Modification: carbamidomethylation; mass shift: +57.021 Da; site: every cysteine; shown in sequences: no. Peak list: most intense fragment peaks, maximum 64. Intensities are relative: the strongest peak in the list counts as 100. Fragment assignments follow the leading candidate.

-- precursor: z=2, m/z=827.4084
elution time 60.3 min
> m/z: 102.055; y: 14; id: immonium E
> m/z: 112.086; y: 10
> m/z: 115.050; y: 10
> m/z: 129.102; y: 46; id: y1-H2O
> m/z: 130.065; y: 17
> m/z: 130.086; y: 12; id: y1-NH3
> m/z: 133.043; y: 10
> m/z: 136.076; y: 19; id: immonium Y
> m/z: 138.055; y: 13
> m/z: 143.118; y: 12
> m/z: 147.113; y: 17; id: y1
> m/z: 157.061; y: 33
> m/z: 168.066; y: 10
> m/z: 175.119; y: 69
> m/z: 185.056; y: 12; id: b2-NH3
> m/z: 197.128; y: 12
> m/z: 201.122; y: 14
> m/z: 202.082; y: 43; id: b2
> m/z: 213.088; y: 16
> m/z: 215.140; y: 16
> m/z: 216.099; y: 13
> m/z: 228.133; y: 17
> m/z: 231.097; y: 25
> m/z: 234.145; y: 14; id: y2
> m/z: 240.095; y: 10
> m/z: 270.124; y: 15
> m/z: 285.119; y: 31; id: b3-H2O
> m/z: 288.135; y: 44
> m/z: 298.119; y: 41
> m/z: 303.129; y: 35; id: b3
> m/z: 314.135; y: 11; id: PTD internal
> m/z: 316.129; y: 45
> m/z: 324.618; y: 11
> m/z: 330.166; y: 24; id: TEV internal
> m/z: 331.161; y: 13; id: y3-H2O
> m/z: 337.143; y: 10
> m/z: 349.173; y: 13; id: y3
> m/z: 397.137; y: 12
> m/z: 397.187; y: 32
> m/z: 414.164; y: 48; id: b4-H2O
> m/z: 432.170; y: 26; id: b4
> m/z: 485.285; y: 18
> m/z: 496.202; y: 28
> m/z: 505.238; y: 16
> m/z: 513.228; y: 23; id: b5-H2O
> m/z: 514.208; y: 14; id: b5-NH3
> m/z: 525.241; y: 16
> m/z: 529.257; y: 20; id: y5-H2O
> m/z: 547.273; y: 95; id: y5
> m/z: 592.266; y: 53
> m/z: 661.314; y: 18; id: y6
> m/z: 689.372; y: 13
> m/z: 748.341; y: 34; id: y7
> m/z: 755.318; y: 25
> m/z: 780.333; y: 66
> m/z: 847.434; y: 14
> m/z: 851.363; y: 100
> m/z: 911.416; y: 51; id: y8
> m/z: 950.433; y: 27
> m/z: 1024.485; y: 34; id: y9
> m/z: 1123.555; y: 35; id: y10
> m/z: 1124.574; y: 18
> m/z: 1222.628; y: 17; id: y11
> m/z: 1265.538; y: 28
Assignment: SNTEVVIYSNPTDSK
Certainty: high
Modifications: none
Formula: C70H112N18O28
Precursor mass error: +7.8 ppm
Share of listed intensity explained: 43%
Bond coverage: 12 of 14
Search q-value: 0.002

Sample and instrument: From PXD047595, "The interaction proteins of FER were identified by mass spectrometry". The sample was sourced from Arabidopsis thaliana. Conditions of this sample: genotype: FER-GFP transgenic; treatment: FER-GFP pull-down. The sample was digested using trypsin. Spectra were acquired by HCD fragmentation; the instrument was Q Exactive Plus.